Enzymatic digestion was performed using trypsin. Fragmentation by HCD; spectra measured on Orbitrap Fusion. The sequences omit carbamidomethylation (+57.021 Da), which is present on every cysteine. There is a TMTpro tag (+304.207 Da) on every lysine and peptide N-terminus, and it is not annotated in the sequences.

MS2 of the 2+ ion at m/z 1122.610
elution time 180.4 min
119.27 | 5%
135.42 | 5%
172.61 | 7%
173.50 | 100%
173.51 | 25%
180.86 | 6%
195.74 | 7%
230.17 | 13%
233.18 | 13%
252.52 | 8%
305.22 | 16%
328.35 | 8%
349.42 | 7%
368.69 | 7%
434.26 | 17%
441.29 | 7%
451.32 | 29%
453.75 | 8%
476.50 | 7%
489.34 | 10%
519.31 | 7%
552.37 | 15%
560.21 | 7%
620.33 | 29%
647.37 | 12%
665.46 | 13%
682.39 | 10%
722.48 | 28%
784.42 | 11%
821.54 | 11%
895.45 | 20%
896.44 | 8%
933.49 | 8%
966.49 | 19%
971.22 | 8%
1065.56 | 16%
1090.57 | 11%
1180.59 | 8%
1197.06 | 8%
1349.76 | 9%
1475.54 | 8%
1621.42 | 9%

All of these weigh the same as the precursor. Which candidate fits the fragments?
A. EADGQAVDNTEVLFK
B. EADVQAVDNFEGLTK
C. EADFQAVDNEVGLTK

Answer: C, EADFQAVDNEVGLTK. Matched b and y ion counts: 3 for A, 6 for B and 12 for C.

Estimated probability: 0.90
Identified fragments: 305.22 is tag ion | 434.26 is b1 | 451.32 is y1 | 552.37 is y2 | 620.33 is b3 | 665.46 is y3 | 722.48 is y4 | 821.54 is y5 | 895.45 is b5 | 966.49 is b6 | 1065.56 is b7 | 1180.59 is b8 | 1349.76 is y10